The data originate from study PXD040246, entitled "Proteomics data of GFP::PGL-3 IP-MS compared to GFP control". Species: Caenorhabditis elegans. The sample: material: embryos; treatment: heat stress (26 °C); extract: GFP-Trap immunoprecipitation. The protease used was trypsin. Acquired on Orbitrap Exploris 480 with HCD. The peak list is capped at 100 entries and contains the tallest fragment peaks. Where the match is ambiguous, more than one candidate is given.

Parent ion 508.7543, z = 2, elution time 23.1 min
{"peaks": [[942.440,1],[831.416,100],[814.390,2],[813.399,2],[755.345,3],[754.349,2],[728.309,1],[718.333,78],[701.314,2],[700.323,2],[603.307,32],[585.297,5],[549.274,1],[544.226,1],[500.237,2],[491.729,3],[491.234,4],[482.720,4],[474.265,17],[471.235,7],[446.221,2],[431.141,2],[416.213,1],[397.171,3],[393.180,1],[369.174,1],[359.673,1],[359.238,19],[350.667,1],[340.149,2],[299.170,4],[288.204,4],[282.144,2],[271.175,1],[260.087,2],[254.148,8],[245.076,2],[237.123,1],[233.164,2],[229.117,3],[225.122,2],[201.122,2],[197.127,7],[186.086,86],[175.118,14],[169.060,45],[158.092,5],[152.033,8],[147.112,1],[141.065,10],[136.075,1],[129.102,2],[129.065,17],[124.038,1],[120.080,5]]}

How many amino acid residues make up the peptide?
Residue count: 9.

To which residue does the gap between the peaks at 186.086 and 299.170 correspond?
The spacing comes out at 113.084. That corresponds to leucine or isoleucine (L/I), residue mass 113.084.

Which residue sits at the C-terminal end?
Arginine, i.e. R.

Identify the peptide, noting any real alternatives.
- GQLDEDALR (99%)

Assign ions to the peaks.
a2 158.092 | b2-17 169.060 | y1 175.118 | b2 186.086 | internal LD-28 201.122 | internal LD 229.117 | internal DE 245.076 | a3 271.175 | b3-17 282.144 | y2 288.204 | b3 299.170 | y6-18(2+) 350.667 | y3 359.238 | y6(2+) 359.673 | b4-17 397.171 | y7(2+) 416.213 | internal DEDA 431.141 | y8-18(2+) 471.235 | y4 474.265 | parent-17(2+) 500.237 | y5-18 585.297 | y5 603.307 | y6-18 700.323 | y6 718.333 | y7-18 813.399 | y7-17 814.390 | y7 831.416 | y8-17 942.440

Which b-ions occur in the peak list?
b2 and b3.

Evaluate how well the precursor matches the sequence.
Calculated m/z 508.7540 implies an error of +0.6 ppm.

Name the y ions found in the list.
y1, y2, y3, y4, y5, y6 and y7.